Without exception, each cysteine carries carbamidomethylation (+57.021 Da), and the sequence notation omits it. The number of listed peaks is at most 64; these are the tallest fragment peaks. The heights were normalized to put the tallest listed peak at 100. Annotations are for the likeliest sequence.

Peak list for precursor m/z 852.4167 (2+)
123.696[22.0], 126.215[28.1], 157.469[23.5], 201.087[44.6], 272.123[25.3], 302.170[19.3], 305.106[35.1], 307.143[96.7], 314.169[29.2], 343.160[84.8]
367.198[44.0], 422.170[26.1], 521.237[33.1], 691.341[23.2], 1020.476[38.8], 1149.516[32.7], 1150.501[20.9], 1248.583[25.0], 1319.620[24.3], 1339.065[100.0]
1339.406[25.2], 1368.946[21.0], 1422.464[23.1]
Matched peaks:
201.087 b(2)
307.143 y(2)
314.169 b(3)
343.160 internal VEGG
367.198 b(4)-H2O
422.170 y(3)
521.237 y(4)
691.341 y(6)
1020.476 y(10)
1149.516 y(11)
1248.583 y(12)
1319.620 y(13)
Best candidate: EAIAAVEGGQSAVVDCK
Posterior probability: 99%
Other contenders: none found
Modifications: only the fixed ones
Monoisotopic mass: 1702.8196 Da
Error: -0.4 ppm
Cleavages seen: 10 of 16
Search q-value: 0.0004
Protein match: Pyruvate decarboxylase (SMACR_04539, A0A8S8ZR47)
Position in protein: 587-603
Protein's organism: Sordaria macrospora
Stretches of unproven order: E1-A2, G8-S11, A12-V13, C16-K17

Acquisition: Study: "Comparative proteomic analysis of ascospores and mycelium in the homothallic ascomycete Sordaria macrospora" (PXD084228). This sample is of Sordaria macrospora origin. Conditions of this sample: genotype: wild type; medium: SWG medium. Cleavage enzyme: trypsin. For these measurements the instrument was Q Exactive HF and fragmentation was done by HCD.